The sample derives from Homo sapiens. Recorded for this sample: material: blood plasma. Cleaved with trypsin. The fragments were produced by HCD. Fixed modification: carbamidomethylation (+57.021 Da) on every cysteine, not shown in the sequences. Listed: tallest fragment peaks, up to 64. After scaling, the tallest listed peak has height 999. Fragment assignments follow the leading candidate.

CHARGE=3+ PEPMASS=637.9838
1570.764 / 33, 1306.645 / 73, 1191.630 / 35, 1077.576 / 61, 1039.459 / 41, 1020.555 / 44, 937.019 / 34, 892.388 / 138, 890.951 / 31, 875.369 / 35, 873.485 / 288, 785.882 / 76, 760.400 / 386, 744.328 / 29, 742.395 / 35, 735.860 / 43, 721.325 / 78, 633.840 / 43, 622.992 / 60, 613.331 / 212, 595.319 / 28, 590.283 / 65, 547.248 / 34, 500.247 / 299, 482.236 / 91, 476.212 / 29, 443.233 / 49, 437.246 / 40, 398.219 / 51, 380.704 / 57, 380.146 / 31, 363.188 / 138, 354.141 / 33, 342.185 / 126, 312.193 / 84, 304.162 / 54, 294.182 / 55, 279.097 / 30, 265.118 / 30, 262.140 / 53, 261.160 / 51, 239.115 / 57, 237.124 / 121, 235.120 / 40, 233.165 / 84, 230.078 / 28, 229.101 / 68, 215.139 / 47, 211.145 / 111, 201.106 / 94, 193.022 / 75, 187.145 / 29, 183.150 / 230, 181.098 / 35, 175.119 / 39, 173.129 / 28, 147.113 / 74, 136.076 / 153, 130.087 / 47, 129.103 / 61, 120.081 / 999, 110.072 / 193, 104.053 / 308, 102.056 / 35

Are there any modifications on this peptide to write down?
No, none to report.

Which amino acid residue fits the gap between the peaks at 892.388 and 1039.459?
Between the peaks lies a gap of 147.071, matching phenylalanine (F), for which the residue mass is 147.068.

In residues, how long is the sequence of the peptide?
16 residues.

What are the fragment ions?
y1 = 147.113; y2 = 262.140; y3 = 363.188; y4 = 500.247; y5 = 613.331; y6 = 760.400; y6++ = 380.704; y7 = 873.485; y7++ = 437.246; y8 = 1020.555; y9 = 1077.576; y11 = 1306.645; y13 = 1570.764; y13++ = 785.882; y15++ = 890.951; b2 = 229.101; b3 = 342.185; b4 = 443.233; b6 = 721.325; b8 = 892.388; b9 = 1039.459; y1-H2O = 129.103; y1-NH3 = 130.087; y4-H2O = 482.236; y5-H2O = 595.319; y6-H2O = 742.395; b8-NH3 = 875.369; a2 = 201.106; int(PI-CO) = 183.150; int(IT-CO) = 187.145; int(PI) = 211.145; int(IT) = 215.139; int(DN) = 230.078; int(FL-CO) = 233.165; int(TY-CO) = 237.124; int(HT) = 239.115; int(FL) = 261.160; int(TY) = 265.118; int(YD) = 279.097; int(PIT-H2O) = 294.182; int(PIT) = 312.193; int(HTD) = 354.141; int(TYD) = 380.146; int(FIH) = 398.219; int(PITYD) = 590.283; imm. M = 104.053; imm. H = 110.072; imm. F = 120.081; imm. Y = 136.076

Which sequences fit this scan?
MPITYDNGFLFIHTDK - 99%